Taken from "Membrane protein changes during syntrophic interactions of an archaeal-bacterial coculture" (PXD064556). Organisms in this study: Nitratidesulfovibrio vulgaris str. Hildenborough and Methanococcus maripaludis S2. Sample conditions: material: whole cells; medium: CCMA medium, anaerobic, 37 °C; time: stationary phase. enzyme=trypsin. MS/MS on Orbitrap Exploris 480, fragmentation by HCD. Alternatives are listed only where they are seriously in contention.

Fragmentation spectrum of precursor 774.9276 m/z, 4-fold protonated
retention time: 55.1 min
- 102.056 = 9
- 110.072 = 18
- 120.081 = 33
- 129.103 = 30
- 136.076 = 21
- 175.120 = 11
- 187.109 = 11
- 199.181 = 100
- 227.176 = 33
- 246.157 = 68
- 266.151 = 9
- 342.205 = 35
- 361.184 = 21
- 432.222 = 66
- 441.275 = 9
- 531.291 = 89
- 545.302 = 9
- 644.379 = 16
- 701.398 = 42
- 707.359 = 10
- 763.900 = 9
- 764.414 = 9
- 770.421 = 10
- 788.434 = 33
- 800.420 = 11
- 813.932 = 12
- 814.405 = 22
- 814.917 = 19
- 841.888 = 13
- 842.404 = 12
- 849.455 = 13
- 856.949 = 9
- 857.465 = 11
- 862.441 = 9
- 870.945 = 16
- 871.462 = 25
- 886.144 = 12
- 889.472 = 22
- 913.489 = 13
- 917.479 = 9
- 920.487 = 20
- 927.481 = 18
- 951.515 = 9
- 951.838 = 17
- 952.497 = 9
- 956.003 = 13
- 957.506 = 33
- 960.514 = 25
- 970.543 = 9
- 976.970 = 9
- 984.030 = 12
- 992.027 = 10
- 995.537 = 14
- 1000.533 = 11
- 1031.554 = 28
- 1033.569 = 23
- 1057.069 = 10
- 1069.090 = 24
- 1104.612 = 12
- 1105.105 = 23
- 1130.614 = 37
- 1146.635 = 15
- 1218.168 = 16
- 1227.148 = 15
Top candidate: LIDVSSIEKIFQIDDHIVAATSGLVADAR
How sure: secure
Calculated mass: 3095.6503 Da
Organism: Methanococcus maripaludis
Measured neutral mass: 3095.681 Da
Order not fixed by the main ion series: S5-E8, K9-Q12, I13-H16
Fragment ions:
mz,ion
102.056,imm(E)
110.072,imm(H)
120.081,imm(F)
175.120,y_1
187.109,internal VS
199.181,a_2
227.176,b_2
246.157,y_2
266.151,y_5^2+
342.205,b_3
361.184,y_3
432.222,y_4
441.275,b_4
531.291,y_5
644.379,y_6
701.398,y_7
770.421,b_21^3+
788.434,y_8
857.465,b_8
862.441,y_17^2+
871.462,y_9-18
886.144,y_25^3+
889.472,y_9
917.479,y_18-18^2+
927.481,b_16^2+
957.506,y_27^3+
960.514,y_10
984.030,b_17^2+
1031.554,y_11
1033.569,b_18^2+
1069.090,b_19^2+
1104.612,b_20^2+
1105.105,b_20^2+ M+1
1130.614,y_12
1218.168,b_23-18^2+
1227.148,b_23^2+